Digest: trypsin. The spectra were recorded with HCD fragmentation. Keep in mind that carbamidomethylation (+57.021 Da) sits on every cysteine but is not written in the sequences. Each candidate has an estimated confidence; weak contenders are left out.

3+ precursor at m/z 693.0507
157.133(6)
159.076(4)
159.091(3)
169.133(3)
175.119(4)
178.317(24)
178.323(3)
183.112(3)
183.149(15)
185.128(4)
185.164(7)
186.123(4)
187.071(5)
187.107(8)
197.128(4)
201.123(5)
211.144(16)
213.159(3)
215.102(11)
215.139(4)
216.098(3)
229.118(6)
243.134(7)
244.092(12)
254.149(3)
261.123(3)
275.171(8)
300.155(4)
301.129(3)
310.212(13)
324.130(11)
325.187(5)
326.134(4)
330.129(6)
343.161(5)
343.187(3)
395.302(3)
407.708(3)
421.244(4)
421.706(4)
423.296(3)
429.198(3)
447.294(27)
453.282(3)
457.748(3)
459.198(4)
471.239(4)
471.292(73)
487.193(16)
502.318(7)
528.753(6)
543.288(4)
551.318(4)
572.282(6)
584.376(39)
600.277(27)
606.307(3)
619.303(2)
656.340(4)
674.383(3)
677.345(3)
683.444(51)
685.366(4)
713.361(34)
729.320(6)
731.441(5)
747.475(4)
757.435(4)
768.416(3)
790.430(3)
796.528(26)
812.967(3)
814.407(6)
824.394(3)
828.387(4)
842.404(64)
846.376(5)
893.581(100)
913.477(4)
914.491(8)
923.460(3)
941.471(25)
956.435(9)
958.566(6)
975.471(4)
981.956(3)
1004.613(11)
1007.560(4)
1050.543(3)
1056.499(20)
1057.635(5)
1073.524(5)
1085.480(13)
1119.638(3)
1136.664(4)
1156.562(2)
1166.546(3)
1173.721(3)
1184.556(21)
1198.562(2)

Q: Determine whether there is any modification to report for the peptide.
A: None.

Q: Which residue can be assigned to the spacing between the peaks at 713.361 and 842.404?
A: Measured gap 129.043 versus residue mass 129.043: a match to glutamate (E).

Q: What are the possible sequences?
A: GEHYLLEVDQPLVLPVGAK
Certainty: 0.99
Lower-ranked matches: none in contention

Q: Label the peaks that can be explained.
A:
y3 275.171
y5 471.292
y6 584.376
y7 683.444
y8 796.528
y9 893.581
y9(2+) 447.294
y11 1136.664
b2 187.071
b3 324.130
b4 487.193
b5 600.277
b6 713.361
b7 842.404
b7(2+) 421.706
b8 941.471
b8(2+) 471.239
b9 1056.499
b9(2+) 528.753
b10 1184.556
y2-NH3 201.123
y10-NH3 1004.613
y11-NH3 1119.638
y13-NH3(2+) 674.383
b7-H2O 824.394
b8-H2O 923.460
b10-H2O 1166.546
a2 159.076
a4 459.198
a5 572.282
a6 685.366
a7 814.407
a8 913.477
a10 1156.562
int(PV-CO) 169.133
int(PL-CO) 183.149
int(LV-CO) 185.164
int(VD-CO) 187.107
int(PV) 197.128
int(PL) 211.144
int(LV) 213.159
int(VD) 215.102
int(LE-CO) 215.139
int(DQ-CO) 216.098
int(EV) 229.118
int(LE) 243.134
int(DQ) 244.092
int(PVG) 254.149
int(HY) 301.129
int(PLV) 310.212
int(PVGA) 325.187
int(VDQ) 343.161
int(PLVL) 423.296

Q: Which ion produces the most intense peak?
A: Assignment for m/z 893.581: y9, i.e. the last 9 residues (PLVLPVGAK), charge 1+.

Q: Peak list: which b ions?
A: b2, b3, b4, b5, b6, b7, b8, b9 and b10.

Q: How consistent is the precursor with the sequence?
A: +2.3 ppm, based on a calculated m/z of 693.0491.